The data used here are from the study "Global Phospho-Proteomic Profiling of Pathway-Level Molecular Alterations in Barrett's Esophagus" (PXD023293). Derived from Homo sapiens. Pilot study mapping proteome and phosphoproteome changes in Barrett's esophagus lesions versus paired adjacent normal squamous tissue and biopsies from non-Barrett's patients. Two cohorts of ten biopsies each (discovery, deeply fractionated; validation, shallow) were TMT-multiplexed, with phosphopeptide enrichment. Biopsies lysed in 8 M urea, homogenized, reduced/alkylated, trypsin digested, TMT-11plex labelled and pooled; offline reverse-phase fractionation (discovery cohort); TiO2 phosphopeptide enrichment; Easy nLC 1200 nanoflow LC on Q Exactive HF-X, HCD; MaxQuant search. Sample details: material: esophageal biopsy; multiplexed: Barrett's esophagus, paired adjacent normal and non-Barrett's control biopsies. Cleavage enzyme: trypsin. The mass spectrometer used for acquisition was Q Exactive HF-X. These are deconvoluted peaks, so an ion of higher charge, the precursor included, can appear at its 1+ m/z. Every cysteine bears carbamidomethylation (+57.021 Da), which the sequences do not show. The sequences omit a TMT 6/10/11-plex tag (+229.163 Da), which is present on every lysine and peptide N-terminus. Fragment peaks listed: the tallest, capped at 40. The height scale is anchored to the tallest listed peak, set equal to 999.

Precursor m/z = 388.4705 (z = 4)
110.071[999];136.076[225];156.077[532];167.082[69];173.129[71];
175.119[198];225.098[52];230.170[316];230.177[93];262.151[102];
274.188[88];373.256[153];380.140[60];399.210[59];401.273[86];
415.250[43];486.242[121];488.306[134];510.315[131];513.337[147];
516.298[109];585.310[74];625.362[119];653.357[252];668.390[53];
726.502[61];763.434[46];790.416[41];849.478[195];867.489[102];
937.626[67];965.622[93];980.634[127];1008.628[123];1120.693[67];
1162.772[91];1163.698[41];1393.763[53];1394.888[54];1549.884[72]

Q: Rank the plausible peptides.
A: QGTHITVVSHSR
Assignment confidence: confident, 99%

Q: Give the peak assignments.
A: imm(H) at 110.071, y1 at 175.119, int SH at 225.098, cleaved tag at 230.170, y2 at 262.151, y3 at 399.210, b2 at 415.250, y4 at 486.242, a3 at 488.306, b3 at 516.298, y5 at 585.310, a4 at 625.362, b4 at 653.357, b6-H2O at 849.478, b6 at 867.489

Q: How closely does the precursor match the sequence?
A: We calculate m/z 388.4705, so the error is +0.1 ppm.